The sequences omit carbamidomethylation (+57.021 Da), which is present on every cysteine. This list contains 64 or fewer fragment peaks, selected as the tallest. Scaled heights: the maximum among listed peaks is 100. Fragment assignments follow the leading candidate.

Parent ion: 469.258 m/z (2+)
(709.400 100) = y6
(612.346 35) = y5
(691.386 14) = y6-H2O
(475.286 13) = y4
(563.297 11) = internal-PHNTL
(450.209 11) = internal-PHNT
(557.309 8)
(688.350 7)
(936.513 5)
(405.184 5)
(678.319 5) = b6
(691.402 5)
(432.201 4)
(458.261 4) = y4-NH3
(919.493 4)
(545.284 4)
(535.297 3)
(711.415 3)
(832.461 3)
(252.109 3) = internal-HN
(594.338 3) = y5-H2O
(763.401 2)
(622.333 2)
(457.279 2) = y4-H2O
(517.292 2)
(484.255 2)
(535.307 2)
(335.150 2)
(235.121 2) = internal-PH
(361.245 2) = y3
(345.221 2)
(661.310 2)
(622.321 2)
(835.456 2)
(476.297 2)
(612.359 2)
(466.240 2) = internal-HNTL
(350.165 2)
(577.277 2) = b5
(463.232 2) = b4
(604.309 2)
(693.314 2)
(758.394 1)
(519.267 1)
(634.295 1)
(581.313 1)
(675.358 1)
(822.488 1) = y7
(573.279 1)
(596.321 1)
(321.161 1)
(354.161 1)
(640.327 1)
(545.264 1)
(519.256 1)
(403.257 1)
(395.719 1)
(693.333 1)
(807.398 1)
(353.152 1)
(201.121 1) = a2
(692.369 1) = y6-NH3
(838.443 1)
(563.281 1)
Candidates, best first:
1. DLPHNTLK: 99%
Monoisotopic mass: 936.5029 Da
Intensity explained: 67%
Cleavages seen: 6 of 7
Observed mass: 936.501 Da

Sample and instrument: The sample was prepared from Chryseobacterium nematophagum. Sample conditions: material: culture supernatant (secreted proteins); genotype: wild type; time: overnight culture; extract: TCA precipitation. Protease: trypsin. Run on timsTOF HT.